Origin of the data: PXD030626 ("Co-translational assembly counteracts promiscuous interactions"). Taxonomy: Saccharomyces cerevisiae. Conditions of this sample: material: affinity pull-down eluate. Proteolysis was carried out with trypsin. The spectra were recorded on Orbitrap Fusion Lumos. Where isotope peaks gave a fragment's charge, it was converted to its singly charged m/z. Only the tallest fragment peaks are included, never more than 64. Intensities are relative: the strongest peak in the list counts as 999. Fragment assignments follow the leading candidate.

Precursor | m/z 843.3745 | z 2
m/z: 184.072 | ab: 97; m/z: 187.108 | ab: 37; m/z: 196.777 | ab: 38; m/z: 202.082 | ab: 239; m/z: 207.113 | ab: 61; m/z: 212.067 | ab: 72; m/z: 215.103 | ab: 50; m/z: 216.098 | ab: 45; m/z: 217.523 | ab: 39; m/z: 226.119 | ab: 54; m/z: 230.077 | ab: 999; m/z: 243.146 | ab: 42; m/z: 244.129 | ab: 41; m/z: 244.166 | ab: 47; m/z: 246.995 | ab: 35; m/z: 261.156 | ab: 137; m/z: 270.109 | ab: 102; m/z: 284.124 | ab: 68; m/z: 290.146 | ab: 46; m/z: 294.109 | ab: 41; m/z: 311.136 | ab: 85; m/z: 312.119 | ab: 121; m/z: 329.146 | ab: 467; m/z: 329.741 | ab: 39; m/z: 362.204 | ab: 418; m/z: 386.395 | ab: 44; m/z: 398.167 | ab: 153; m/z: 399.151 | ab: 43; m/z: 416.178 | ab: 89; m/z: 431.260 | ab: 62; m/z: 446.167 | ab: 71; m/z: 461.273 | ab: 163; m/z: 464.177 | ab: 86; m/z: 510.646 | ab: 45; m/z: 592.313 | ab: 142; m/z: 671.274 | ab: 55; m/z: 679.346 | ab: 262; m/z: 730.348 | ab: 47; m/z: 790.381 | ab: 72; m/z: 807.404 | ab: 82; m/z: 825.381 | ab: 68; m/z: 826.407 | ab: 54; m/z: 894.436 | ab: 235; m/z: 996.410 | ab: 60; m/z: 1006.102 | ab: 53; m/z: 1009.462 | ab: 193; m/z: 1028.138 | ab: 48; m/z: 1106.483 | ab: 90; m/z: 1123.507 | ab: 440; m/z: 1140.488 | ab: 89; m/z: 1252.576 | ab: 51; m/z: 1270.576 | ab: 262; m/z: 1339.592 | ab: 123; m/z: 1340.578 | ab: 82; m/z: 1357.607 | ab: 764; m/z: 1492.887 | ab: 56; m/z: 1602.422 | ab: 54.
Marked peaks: internal VS = 187.108, a2 = 202.082, b2-18 = 212.067, internal DV = 215.103, internal SQ = 216.098, b2 = 230.077, y2-18 = 243.146, y2-17 = 244.129, y2 = 261.156, b3-18 = 311.136, b3-17 = 312.119, b3 = 329.146, y3 = 362.204, b4-18 = 398.167, b4-17 = 399.151, b4 = 416.178, y4 = 461.273, internal SFND = 464.177, y5 = 592.313, y6 = 679.346, y7-17 = 790.381, y7 = 807.404, y8 = 894.436, y9 = 1009.462, y10-17 = 1106.483, y10 = 1123.507, y11-18 = 1252.576, y11 = 1270.576, y12-18 = 1339.592, y12-17 = 1340.578, y12 = 1357.607
Possible sequences:
  NDVSFNDSQSMVTNK (near certain, 99%)
Modified residues: none
Monoisotopic mass: 1684.7363 Da
Backbone bonds with an ion: 12 of 14
From protein: Protein MLP2 (MLP2, P40457)
Observed mass: 1684.734 Da